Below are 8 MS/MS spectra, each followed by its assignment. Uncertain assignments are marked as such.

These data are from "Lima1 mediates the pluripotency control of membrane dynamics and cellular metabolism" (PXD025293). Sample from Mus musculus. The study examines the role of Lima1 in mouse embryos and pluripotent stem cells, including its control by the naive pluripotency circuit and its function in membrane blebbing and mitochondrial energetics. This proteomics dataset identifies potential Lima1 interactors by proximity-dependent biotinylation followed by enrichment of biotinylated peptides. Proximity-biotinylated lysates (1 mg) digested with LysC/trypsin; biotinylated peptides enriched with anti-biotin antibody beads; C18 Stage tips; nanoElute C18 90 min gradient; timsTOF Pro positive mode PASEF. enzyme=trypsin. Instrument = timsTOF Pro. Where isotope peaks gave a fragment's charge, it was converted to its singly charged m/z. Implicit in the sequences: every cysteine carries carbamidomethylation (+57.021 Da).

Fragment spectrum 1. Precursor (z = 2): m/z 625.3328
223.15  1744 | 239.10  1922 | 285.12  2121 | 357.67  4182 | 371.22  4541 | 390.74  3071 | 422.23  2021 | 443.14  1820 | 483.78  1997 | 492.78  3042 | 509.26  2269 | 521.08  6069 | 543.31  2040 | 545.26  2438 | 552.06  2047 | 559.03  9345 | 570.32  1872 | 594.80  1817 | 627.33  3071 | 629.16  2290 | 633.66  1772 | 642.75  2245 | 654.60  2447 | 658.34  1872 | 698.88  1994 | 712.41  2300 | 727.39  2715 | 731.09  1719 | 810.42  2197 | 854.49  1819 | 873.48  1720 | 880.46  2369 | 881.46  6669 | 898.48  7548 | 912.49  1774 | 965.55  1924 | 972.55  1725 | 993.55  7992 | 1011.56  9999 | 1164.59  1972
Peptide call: GGYVLHIGTIYG
P(correct): 90%
Intensity explained: 29%
Peptide ends: one end was not made by the enzyme
Fragment assignments: b10 = 1011.56; b10-H2O = 993.55; b9 = 898.48; b6 = 627.33; b9-H2O = 880.46; y2 = 239.10; y9 = 972.55; y8 = 873.48

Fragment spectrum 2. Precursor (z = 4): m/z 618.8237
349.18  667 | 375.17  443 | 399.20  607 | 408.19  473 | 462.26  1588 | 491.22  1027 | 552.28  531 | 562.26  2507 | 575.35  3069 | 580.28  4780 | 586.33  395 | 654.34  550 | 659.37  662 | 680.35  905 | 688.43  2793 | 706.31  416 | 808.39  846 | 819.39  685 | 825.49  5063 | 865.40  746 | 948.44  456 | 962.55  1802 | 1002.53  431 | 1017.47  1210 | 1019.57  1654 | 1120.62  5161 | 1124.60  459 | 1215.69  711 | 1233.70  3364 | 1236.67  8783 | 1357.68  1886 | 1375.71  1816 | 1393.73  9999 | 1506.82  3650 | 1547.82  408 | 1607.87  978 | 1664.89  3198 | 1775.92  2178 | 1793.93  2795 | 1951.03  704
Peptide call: PFYTAVEGTLCLTGHHLILSSR
P(correct): 99%
Intensity explained: 77%
Fragment assignments: y12 = 1393.73; y10 = 1120.62; y7 = 825.49; b5 = 580.28; y13 = 1506.82; y11 = 1233.70; y15 = 1664.89; y5 = 575.35; y16 = 1793.93; y6 = 688.43; b5-H2O = 562.26; y16-H2O = 1775.92; y12-H2O = 1375.71; y8 = 962.55; y9 = 1019.57; y4 = 462.26; b4-H2O = 491.22; y14 = 1607.87; b7 = 808.39; b8 = 865.40; y11-H2O = 1215.69; y3 = 349.18; a5 = 552.28; b3 = 408.19; b9-H2O = 948.44; TLC internal = 375.17

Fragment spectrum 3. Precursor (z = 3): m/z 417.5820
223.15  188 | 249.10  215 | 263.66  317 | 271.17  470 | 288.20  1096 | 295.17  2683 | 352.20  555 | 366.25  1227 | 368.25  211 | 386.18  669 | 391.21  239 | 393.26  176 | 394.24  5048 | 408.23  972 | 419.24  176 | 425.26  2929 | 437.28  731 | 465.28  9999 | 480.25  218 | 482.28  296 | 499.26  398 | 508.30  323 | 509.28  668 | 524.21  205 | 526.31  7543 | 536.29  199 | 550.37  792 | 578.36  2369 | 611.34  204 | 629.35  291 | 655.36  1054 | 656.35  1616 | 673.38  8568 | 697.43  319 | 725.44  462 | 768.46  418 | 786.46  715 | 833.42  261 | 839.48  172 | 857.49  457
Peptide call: no confident match

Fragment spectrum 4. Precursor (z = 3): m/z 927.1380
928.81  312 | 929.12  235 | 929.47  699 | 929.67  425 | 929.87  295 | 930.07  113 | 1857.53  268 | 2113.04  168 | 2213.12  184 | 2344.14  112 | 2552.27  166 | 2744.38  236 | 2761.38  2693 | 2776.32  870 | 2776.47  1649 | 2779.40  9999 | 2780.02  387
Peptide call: QVTHTVALGTIGESNYHFGVTYVGTK
P(correct): 40%
Fragment assignments: p = 2779.40; b21 = 2213.12; y24 = 2552.27

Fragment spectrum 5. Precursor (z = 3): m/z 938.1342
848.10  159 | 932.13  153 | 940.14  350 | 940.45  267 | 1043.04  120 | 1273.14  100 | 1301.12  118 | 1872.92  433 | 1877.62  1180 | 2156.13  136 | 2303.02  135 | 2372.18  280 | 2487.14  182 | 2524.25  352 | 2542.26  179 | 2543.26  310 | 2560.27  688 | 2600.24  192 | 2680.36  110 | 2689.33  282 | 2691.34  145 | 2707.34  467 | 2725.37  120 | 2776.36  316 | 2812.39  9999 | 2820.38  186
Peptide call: VLLALFCHEPCRPLHQLATDSTFS
P(correct): 85%
Intensity explained: 77%
Peptide ends: one end was not made by the enzyme
Fragment assignments: p = 2812.39; b22 = 2560.27; b23 = 2707.34; b22-NH3 = 2543.26; b23-H2O = 2689.33; b20 = 2372.18; y22 = 2600.24; y21 = 2487.14; b22-H2O = 2542.26; p-H2O+++ = 932.13; b18 = 2156.13; y19 = 2303.02; b17++ = 1043.04

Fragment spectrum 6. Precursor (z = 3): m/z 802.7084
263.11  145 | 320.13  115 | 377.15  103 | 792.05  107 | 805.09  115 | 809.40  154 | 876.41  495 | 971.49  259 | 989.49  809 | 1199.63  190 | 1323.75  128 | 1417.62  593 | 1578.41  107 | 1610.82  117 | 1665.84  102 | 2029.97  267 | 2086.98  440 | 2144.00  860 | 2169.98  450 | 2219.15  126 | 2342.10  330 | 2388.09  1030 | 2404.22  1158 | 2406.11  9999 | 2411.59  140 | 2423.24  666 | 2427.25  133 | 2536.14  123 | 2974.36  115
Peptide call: HVWSQHTLPITDLHCGFGGPM(+15.99)
P(correct): 90%
Intensity explained: 77%
Peptide ends: one end was not made by the enzyme
Fragment assignments: p = 2406.11; b19 = 2144.00; b8 = 989.49; y13 = 1417.62; b7 = 876.41; y19 = 2169.98; b18 = 2086.98; b17 = 2029.97; b8-H2O = 971.49; b10 = 1199.63; y2 = 263.11; y3 = 320.13; y4 = 377.15; b14 = 1665.84

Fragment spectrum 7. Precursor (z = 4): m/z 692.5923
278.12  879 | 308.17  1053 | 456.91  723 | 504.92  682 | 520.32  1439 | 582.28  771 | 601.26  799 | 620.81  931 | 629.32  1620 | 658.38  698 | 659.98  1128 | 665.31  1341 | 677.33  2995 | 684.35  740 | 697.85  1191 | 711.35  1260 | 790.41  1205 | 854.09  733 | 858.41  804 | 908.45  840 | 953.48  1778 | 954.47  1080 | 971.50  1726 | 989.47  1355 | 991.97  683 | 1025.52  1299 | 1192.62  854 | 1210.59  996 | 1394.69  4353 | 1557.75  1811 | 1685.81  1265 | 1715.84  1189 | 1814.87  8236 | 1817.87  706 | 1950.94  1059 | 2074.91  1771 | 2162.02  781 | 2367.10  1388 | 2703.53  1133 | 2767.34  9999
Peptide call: HAVLVHEGQASAGHYWAYIYNQPR
P(correct): 90%
Intensity explained: 68%
Peptide ends: one end was not made by the enzyme
Fragment assignments: p = 2767.34; b17 = 1814.87; b14 = 1394.69; y5 = 677.33; b15 = 1557.75; y7 = 953.48; b9 = 971.50; b13++ = 629.32; b5 = 520.32; b18++ = 989.47; b10-NH3 = 1025.52; y6 = 790.41; b14++ = 697.85; b18+++ = 659.98; b9-NH3 = 954.47; b3 = 308.17; y9 = 1210.59; b13-NH3++ = 620.81

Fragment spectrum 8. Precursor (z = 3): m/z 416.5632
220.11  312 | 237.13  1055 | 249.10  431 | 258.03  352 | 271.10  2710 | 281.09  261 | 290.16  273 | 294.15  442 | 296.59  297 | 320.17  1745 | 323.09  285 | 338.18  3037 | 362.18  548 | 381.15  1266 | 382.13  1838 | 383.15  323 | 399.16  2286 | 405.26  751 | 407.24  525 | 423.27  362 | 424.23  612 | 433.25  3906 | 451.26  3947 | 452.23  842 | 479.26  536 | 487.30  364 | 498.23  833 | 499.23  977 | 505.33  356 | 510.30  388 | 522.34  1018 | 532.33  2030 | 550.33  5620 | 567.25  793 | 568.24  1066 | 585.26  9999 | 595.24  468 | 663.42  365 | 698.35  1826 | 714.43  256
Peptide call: VHTIVISVQHD
P(correct): 99%
Intensity explained: 84%
Peptide ends: one end was not made by the enzyme
Fragment assignments: y5 = 585.26; b5 = 550.33; b4 = 451.26; b4-H2O = 433.25; b3 = 338.18; y2 = 271.10; y3 = 399.16; b5-H2O = 532.33; y3-NH3 = 382.13; y6 = 698.35; b3-H2O = 320.17; y3-H2O = 381.15; y5-NH3 = 568.24; b2 = 237.13; a5 = 522.34; SVQH internal = 452.23; y4 = 498.23; y5-H2O = 567.25; b6 = 663.42; a4 = 423.27